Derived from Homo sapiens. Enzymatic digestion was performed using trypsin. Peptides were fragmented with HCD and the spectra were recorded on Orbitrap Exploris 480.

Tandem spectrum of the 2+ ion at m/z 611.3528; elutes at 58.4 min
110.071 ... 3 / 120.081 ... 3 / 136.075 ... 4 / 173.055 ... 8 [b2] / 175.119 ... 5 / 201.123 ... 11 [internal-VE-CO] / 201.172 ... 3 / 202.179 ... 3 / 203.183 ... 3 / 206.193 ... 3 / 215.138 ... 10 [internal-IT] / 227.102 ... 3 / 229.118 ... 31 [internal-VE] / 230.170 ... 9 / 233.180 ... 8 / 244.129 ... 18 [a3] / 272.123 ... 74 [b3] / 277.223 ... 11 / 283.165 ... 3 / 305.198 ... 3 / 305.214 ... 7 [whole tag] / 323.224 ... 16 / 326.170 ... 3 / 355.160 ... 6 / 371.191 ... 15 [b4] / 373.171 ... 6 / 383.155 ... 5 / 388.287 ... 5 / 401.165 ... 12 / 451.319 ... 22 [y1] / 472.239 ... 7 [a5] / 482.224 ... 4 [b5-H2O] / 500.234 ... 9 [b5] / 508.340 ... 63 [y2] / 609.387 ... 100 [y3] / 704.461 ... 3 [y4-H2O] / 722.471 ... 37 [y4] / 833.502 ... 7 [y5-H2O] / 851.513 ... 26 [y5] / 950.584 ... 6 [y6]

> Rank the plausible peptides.
DGVVEITGK(tmtpro) 99%

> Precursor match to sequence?
By calculation the m/z is 611.3541, which means an error of -2.2 ppm.

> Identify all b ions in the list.
b2, b3, b4 and b5.